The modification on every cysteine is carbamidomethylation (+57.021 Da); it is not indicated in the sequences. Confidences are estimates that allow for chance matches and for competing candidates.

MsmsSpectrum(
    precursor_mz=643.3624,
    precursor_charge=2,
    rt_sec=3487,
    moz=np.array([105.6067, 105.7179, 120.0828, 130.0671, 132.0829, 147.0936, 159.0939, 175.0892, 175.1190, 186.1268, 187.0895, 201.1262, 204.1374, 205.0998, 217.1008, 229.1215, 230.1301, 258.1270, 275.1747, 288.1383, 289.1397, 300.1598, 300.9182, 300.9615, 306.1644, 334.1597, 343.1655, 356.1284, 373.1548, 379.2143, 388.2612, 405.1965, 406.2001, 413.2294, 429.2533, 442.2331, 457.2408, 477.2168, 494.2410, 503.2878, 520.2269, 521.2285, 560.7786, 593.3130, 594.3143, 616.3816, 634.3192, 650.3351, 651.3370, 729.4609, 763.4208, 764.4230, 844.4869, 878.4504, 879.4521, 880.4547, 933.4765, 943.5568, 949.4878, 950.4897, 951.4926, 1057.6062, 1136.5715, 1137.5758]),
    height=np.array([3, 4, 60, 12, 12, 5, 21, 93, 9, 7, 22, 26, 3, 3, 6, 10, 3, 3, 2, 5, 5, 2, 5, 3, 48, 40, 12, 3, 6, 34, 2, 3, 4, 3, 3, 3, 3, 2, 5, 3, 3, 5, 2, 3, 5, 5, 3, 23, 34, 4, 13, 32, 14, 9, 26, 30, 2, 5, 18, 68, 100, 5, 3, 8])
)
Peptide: DINVDIIDLAGK, probability 90%
Elemental formula: C56H96N14O20; Error: +13.8 ppm; Backbone bonds with an ion: 9 of 11; From protein: Isopentenyl-diphosphate delta-isomerase (fni, A0A291KEN9); Protein positions: 206-217; Stretches of unproven order: D1-I2, G11-K12
Interpreted peaks: b_8-18 880.4547 | a_2 201.1262 | y_8 844.4869 | b_3 343.1655 | b_2 229.1215 | y_2-18 186.1268 | y_10 1057.6062 | y_9 943.5568 | y_6 616.3816 | y_7 729.4609 | y_2 204.1374 | b_4 442.2331 | y_5 503.2878 | y_4 388.2612 | y_3 275.1747
Likely interfering peptide: FWADLGVDGFR (2+, m/z 641.82): b_2 334.1597 | y_3 379.2143 | b_3 405.1965 | y_4 494.2410 | b_4 520.2269 | y_5 593.3130 | y_6 650.3351 | y_7 763.4208 | y_8 878.4504 | y_9 949.4878

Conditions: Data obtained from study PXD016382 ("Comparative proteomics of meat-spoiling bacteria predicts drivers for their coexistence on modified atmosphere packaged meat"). Conditions of this sample: material: bacterial cells; medium: meat simulation medium; time: exponential growth phase. Protease for the digest: trypsin. Fragmentation: HCD; instrument: Q Exactive HF-X.